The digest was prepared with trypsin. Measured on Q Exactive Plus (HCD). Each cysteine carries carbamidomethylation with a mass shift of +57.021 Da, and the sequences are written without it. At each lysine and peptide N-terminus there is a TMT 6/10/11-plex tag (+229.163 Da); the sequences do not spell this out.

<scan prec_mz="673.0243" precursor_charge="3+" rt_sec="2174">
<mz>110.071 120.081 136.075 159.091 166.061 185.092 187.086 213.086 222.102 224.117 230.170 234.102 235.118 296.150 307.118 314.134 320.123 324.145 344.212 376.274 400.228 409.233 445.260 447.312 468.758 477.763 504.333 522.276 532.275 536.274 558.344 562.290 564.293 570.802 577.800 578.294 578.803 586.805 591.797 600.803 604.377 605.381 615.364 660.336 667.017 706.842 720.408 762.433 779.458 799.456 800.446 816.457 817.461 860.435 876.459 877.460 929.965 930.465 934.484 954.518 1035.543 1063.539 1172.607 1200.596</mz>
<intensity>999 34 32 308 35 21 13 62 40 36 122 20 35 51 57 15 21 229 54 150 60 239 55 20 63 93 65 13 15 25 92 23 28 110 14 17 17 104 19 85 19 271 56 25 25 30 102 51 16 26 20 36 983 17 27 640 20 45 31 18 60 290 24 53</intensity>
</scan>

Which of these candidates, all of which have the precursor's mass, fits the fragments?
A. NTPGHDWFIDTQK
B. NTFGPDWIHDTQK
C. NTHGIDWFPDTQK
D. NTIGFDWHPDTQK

NTIGFDWHPDTQK, choice D. Matched b and y ions: 7 for A, 7 for B, 11 for C and 19 for D.

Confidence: 0.99
Explained peaks:
- 110.071: Imm-H
- 817.461: y(5)
- 877.460: b(6)
- 159.091: Imm-W
- 1063.539: b(7)
- 605.381: y(3)
- 409.233: y(5)^2
- 324.145: internal-WH
- 376.274: y(1)
- 230.170: cleaved tag
- 570.802: y(7)^2
- 720.408: y(4)
- 477.763: y(6)^2
- 558.344: b(3)
- 600.803: b(8)^2
- 504.333: y(2)
- 468.758: y(6)-18^2
- 213.086: internal-PD
- 1035.543: a(7)
- 400.228: y(5)-18^2
- 615.364: b(4)
- 445.260: b(2)
- 344.212: b(1)
- 1200.596: b(8)
- 762.433: b(5)
- 296.150: internal-WH-28
- 235.118: internal-HP
- 120.081: Imm-F
- 706.842: b(10)^2
- 799.456: y(5)-18
- 667.017: parent-18^3
- 1172.607: a(8)
- 562.290: y(7)-17^2
- 320.123: internal-GFD
- 185.092: internal-PD-28
- 591.797: b(8)-18^2
- 954.518: y(6)
- 860.435: b(6)-17
- 314.134: internal-PDT